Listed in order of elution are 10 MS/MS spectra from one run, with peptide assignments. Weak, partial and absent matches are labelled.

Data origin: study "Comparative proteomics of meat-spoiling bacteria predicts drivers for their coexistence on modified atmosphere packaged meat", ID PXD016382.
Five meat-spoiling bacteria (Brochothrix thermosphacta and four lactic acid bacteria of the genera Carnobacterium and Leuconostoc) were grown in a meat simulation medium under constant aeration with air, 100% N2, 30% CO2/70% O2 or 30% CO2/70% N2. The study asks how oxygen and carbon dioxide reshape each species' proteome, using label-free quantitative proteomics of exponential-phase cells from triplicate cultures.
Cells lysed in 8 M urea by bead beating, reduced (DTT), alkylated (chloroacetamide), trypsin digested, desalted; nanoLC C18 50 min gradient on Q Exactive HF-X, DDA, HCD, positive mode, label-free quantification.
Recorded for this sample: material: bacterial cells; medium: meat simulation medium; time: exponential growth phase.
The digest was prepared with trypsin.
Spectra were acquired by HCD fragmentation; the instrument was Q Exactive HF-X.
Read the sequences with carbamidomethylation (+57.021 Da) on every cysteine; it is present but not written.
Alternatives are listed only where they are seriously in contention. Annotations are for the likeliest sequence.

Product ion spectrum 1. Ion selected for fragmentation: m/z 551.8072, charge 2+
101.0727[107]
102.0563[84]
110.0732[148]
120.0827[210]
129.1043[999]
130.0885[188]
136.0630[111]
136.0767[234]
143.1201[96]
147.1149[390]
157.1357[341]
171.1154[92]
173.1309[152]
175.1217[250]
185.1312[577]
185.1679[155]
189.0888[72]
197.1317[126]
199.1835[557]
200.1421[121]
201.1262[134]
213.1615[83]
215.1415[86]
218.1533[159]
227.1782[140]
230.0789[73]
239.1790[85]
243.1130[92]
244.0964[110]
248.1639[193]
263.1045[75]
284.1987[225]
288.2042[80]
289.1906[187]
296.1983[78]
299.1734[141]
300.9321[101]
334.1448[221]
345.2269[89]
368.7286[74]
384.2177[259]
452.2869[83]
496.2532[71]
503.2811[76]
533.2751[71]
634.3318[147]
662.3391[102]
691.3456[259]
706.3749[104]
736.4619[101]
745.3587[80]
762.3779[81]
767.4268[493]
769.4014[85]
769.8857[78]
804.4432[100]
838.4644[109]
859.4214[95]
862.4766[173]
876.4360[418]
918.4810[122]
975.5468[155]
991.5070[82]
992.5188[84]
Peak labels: y1-H2O 129.1043 | a2 199.1835 | y7 876.4360 | y1 147.1149 | y1-NH3 130.0885 | y5 634.3318 | b2 227.1782 | imm. Q 101.0727 | imm. E 102.0563 | y6-NH3 745.3587
Sequence: LINQMEQVK
Conf.: 99%
Other candidates: none in contention
Monoisotopic mass: 1101.5852 Da

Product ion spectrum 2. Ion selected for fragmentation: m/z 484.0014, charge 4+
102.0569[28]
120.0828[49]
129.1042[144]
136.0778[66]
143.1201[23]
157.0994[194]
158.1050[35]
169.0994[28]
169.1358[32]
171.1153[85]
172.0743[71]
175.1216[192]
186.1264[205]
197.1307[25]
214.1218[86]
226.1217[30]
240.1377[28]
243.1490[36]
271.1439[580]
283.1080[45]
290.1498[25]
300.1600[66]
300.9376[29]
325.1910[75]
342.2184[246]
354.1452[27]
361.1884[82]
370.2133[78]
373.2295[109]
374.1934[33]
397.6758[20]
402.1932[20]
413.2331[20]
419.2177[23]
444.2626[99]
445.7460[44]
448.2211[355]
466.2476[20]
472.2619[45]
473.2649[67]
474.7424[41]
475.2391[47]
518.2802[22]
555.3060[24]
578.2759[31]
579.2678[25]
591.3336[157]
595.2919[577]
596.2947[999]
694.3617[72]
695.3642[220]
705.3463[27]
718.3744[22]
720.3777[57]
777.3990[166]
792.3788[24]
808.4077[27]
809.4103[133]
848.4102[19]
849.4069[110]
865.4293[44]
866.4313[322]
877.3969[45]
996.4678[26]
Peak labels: b6-H2O 595.2919 | y1 175.1216 | imm. Y 136.0778 | b3-NH3 283.1080 | imm. E 102.0569 | b4-NH3 354.1452 | y8 996.4678 | y5 555.3060 | y6 718.3744 | y3 413.2331 | b5-H2O 466.2476
Sequence: QGNAIEKPVYDYAAHTR
Conf.: 90%
Other candidates: none in contention
Monoisotopic mass: 1931.9490 Da
Probable co-eluting peptide: VGNVFSADR (2+, m/z 482.75): b2 157.0994 | b3 271.1439 | y2 290.1498 | y3 361.1884 | b4 370.2133 | y4 448.2211 | y6 694.3617 | y7 808.4077 | y8 865.4293

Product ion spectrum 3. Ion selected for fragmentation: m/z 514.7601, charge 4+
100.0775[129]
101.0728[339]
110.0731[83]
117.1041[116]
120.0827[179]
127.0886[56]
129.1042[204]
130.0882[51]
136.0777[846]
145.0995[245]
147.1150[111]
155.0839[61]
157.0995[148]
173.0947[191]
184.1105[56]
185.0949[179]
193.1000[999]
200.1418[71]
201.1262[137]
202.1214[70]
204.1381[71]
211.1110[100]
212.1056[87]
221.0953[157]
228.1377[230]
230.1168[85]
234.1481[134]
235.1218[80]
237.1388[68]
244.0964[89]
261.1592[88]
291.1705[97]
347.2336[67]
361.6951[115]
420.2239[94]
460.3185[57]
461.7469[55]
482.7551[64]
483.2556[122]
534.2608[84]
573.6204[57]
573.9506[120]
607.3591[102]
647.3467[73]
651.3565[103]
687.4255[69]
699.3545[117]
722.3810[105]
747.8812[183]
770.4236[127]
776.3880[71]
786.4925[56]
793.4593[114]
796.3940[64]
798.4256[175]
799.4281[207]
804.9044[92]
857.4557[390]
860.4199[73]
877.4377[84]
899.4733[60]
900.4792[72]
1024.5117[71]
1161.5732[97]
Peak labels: a2 193.1000 | imm. Y 136.0777 | imm. Q 101.0728 | int(VQ) 228.1377 | y1-H2O 129.1042 | y13++ 747.8812 | imm. F 120.0827 | b2 221.0953 | y12++ 699.3545 | y1 147.1150 | y3 291.1705 | y10 1161.5732 | y14++ 804.9044 | int(NE) 244.0964 | int(NP) 212.1056 | y5 534.2608 | y8 877.4377 | imm. H 110.0731 | int(PH) 235.1218 | y6 647.3467 | y15-NH3++ 860.4199 | y2 204.1381 | y9 1024.5117 | y7 776.3880 | int(VQ-CO) 200.1418 | int(HV) 237.1388 | y14-NH3++ 796.3940 | int(NP-CO) 184.1105 | y1-NH3 130.0882
Sequence: GYVQNPHVHFTELNESGK
Conf.: 99%
Other candidates: none in contention
Monoisotopic mass: 2054.9810 Da
Probable co-eluting peptide: ATSYM[Oxidation]ILSK (2+, m/z 515.28): b2 173.0947 | y2 234.1481 | y3 347.2336 | y4 460.3185 | y5 607.3591 | y6 770.4236 | y7 857.4557

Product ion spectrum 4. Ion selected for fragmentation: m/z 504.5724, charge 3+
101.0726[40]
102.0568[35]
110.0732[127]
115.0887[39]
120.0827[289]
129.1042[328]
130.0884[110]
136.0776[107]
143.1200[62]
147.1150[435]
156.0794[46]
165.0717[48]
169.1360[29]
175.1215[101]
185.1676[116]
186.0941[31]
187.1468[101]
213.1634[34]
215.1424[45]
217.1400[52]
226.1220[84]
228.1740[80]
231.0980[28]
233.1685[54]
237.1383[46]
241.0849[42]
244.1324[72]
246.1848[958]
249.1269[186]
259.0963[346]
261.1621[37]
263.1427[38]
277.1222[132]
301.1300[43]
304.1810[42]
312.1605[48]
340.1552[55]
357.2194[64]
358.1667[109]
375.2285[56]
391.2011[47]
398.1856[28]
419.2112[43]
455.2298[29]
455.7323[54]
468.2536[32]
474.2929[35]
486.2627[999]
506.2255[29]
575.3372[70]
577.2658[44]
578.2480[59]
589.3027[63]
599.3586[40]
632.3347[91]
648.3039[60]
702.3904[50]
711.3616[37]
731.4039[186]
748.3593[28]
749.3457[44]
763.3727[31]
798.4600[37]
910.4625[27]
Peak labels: imm. H 110.0732 | imm. Y 136.0776 | y1 175.1215 | y4 575.3372
Sequence: M[Oxidation]QYVDM[Oxidation]HTWLR
Conf.: 60%
Other candidates: anything else - 40%

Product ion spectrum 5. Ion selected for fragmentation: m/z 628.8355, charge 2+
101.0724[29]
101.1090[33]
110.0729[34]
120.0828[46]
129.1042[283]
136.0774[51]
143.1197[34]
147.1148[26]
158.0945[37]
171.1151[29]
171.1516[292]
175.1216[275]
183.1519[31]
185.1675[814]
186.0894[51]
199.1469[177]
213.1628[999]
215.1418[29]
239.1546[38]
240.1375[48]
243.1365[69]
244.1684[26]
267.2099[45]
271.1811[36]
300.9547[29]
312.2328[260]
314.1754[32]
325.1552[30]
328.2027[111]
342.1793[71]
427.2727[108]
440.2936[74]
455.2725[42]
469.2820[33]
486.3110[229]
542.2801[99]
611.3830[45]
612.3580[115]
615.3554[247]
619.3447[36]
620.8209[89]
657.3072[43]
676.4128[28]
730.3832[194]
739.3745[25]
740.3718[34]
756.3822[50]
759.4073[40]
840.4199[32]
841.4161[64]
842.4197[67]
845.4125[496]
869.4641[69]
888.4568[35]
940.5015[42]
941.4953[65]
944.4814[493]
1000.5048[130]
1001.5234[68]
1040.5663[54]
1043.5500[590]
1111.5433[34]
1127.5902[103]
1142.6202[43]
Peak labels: y1 175.1216 | y8 1000.5048 | y4 542.2801 | y7 869.4641 | imm. Y 136.0774 | y6 756.3822 | b2-NH3 240.1375 | imm. F 120.0828 | y5 657.3072 | b2-H2O 239.1546 | y1-NH3 158.0945 | y9-NH3 1111.5433 | a1 101.1090 | imm. Q 101.0724
Sequence: KQMLVDYGFR
Conf.: 90%
Other candidates: none in contention
Monoisotopic mass: 1255.6383 Da
Probable co-eluting peptide: IVVVDDEPITR (2+, m/z 628.36): b2 213.1628 | b3 312.2328 | y4 486.3110 | y5 615.3554 | y6 730.3832 | y7 845.4125 | y8 944.4814 | y9 1043.5500 | y10 1142.6202

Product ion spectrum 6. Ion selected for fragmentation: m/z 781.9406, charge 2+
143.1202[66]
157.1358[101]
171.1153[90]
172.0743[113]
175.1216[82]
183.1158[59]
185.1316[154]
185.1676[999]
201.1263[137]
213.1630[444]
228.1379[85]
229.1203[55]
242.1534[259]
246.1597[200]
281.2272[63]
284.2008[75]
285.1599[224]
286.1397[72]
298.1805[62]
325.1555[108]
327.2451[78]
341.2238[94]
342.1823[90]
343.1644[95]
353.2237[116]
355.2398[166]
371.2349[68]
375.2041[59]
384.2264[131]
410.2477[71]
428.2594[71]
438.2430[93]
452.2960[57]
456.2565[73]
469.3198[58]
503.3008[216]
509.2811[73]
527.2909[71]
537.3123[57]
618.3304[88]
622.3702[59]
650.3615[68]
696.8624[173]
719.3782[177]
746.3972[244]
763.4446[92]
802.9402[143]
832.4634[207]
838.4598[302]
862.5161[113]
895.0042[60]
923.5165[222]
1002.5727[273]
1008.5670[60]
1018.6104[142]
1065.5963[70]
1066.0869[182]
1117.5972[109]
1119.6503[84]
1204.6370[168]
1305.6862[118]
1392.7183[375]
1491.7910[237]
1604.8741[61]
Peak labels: y9 1018.6104 | a2 201.1263 | y7 862.5161 | b3-H2O 325.1555 | b3 343.1644 | y6 763.4446 | y10 1119.6503 | y5 650.3615 | b2 229.1203
Sequence: EVNTTGVVLNELFK
Conf.: 90%
Other candidates: none in contention
Monoisotopic mass: 1561.8352 Da
Probable co-eluting peptide: VLNGLGIAIVSTSEGVITDKEAR (3+, m/z 781.45): y1 175.1216 | b2 213.1630 | y2 246.1597 | y3 375.2041 | b4 384.2264 | y4 503.3008 | y5 618.3304 | y6 719.3782 | y7 832.4634 | y10 1117.5972 | y11 1204.6370 | y12 1305.6862 | y13 1392.7183 | y14 1491.7910 | y15 1604.8741

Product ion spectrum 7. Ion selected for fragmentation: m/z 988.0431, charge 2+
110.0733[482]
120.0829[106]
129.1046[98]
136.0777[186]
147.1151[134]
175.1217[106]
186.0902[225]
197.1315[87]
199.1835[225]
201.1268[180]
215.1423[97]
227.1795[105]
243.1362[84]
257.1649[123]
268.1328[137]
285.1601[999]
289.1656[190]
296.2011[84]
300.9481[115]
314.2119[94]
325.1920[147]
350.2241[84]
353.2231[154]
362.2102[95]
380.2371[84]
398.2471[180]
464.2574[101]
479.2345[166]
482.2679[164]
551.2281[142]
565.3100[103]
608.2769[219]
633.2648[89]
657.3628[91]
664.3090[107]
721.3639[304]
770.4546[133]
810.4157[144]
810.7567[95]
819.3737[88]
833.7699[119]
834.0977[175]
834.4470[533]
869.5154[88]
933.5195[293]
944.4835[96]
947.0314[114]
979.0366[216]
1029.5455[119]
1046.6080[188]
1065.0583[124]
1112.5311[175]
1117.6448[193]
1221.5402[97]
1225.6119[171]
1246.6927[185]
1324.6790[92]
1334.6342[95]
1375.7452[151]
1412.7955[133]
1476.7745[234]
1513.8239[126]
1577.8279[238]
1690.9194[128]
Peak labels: b3 285.1601 | y7 834.4470 | y6 721.3639 | y8 933.5195 | y14 1577.8279 | y13 1476.7745 | b2 186.0902 | int(LL-CO) 199.1835 | y5 608.2769 | precursor-H2O++ 979.0366 | y10 1117.6448 | y9 1046.6080 | y11 1246.6927 | b4 398.2471 | y2-NH3 201.1268 | y4 479.2345 | b5-NH3 482.2679 | y12 1375.7452 | b3-NH3 268.1328 | y1 147.1151 | y7-CH4SO 770.4546 | y15 1690.9194 | y14-CH4SO 1513.8239 | a3 257.1649 | int(LL) 227.1795 | y1-H2O 129.1046 | int(IT) 215.1423 | int(VIT) 314.2119 | y6-CH4SO 657.3628 | int(IT-H2O) 197.1315 | int(LE) 243.1362 | b4-H2O 380.2371 | int(VIT-H2O) 296.2011
Sequence: QGVITTEEALVLLENM[Oxidation]AK
Conf.: 99%
Other candidates: none in contention
Monoisotopic mass: 1974.0343 Da

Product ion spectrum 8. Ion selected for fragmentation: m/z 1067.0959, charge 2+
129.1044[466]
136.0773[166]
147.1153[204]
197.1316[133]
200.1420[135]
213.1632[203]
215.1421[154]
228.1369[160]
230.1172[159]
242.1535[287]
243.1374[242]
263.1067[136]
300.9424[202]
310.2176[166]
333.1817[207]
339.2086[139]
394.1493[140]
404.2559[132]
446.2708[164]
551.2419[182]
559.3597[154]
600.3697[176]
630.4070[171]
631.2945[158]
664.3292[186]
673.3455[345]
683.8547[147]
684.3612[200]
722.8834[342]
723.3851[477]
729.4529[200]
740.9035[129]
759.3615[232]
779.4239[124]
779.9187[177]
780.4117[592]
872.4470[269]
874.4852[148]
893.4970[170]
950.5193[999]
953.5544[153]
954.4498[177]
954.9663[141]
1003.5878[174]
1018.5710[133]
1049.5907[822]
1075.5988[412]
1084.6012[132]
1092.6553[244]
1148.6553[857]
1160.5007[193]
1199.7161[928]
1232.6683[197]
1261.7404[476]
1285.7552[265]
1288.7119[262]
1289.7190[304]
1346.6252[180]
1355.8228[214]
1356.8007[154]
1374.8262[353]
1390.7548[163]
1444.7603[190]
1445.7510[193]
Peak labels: y10 950.5193 | y12 1148.6553 | y11 1049.5907 | y8 780.4117 | y7 723.3851 | y13 1261.7404 | y14 1374.8262 | b2 242.1535 | b8 872.4470 | b7 759.3615 | y9 893.4970 | imm. Y 136.0773 | int(GIG) 228.1369 | b10 1084.6012
Sequence: IQSDSEVLIVVGIGGSYLGAR
Conf.: 90%
Other candidates: none in contention
Monoisotopic mass: 2132.1477 Da

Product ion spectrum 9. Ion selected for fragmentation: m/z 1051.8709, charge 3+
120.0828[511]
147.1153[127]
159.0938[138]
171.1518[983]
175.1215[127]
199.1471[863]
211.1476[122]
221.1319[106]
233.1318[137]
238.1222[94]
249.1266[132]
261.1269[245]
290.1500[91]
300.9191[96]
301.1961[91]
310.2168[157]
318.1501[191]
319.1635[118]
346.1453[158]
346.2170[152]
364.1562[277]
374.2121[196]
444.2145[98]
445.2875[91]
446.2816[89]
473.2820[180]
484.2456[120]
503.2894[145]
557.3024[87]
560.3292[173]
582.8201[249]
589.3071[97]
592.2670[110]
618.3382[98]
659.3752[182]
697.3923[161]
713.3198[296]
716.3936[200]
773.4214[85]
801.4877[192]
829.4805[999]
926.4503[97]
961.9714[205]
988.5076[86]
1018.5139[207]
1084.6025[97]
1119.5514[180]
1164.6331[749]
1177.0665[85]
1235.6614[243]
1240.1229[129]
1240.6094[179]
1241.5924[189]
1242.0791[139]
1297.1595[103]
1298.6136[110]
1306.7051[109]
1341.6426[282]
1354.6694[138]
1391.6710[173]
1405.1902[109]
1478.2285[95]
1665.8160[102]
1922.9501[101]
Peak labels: a2 171.1518 | b2 199.1471 | y9 1164.6331 | imm. F 120.0828 | int(FTD) 364.1562 | y9++ 582.8201 | y10 1235.6614 | y17++ 1018.5139 | y16++ 961.9714 | y4 560.3292 | y5 697.3923 | int(FTD-H2O) 346.1453 | b3 346.2170 | b24++ 1354.6694 | imm. W 159.0938 | int(FT) 249.1266 | y21++ 1240.1229 | y1 147.1153 | y11 1306.7051 | int(FT-CO) 221.1319 | y14 1665.8160 | y16 1922.9501 | y10++ 618.3382 | int(LDNT) 444.2145 | y15++ 926.4503 | y25++ 1478.2285 | y3 446.2816
Sequence: VVFTDLDNTLIAWDDEAAPEQLHNWIK
Conf.: 90%
Other candidates: none in contention
Monoisotopic mass: 3152.5455 Da

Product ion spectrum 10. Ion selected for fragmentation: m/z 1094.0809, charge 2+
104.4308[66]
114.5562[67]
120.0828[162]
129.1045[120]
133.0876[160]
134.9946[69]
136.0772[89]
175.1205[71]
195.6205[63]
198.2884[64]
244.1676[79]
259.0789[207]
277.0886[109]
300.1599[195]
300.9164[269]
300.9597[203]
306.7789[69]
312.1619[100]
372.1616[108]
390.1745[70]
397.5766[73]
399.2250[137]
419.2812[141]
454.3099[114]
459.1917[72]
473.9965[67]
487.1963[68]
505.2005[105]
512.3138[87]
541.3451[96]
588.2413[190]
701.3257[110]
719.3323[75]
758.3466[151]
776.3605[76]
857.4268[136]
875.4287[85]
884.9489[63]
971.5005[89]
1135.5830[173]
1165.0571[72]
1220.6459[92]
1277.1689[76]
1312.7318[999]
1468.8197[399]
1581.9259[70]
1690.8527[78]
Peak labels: y12 1312.7318 | y14 1468.8197 | b2-H2O 259.0789 | int(VEA) 300.1599 | b5-H2O 588.2413 | imm. F 120.0828 | b7-H2O 758.3466 | b8-H2O 857.4268 | y1-H2O 129.1045 | y4 454.3099 | b6-H2O 701.3257 | b2 277.0886 | b3-H2O 372.1616 | b4 505.2005 | int(VPD) 312.1619 | y5 541.3451 | b8 875.4287 | y2 244.1676 | b7 776.3605 | b6 719.3323 | b3 390.1745 | y15 1581.9259 | b4-H2O 487.1963
Sequence: EM[Oxidation]LDTIGVPDVEALFSPIPK
Conf.: 90%
Other candidates: none in contention
Monoisotopic mass: 2186.1181 Da